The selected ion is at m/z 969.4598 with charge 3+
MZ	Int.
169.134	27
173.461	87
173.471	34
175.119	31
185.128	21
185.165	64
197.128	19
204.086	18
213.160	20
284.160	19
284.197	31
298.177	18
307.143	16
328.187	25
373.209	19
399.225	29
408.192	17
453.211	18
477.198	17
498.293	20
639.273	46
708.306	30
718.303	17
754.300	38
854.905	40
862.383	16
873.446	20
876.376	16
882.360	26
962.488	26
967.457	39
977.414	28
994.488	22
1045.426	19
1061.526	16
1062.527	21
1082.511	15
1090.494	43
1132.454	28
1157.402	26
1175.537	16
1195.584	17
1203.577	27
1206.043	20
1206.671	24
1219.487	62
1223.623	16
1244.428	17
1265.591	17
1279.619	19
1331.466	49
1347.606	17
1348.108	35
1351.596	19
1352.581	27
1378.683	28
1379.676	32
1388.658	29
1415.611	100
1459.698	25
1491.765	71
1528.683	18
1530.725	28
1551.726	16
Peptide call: IVDAVLNNEHC[Carbamidomethyl]ILPVSSYQN[Deamidated]GEYDR (prob. 0.99)
PTMs: carbamidomethylation on C11 and deamidation on N20 | Calculated mass: 2905.3552 Da | Precursor error: +0.8 ppm | Cleavages seen: 15 of 24 | Measured neutral mass: 2905.358 Da
Ion assignments: 175.119 -> y1, 453.211 -> y3, 639.273 -> y5, 754.300 -> y6, 882.360 -> y7, 1045.426 -> y8, 1132.454 -> y9, 1219.487 -> y10, 1415.611 -> y12, 708.306 -> y12^2, 1528.683 -> y13, 1347.606 -> y23^2, 213.160 -> b2, 328.187 -> b3, 399.225 -> b4, 498.293 -> b5, 1265.591 -> b11, 1378.683 -> b12, 1491.765 -> b13, 185.165 -> a2, 284.160 -> int. PVS, 284.197 -> int. AVL, 1348.108 -> y23^2+i, 1379.676 -> b12+i

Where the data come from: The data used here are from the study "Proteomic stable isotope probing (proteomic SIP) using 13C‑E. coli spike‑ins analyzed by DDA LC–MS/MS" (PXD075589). The sample: organism: mouse gut microbiome with Escherichia coli spike-in; material: feces peptides spiked with E. coli peptides; treatment: 13C-labeled E. coli peptide spike-in; dose: 2 atom% 13C. The protein sample was treated with trypsin for digestion. Fragmentation by HCD; spectra measured on Orbitrap Fusion.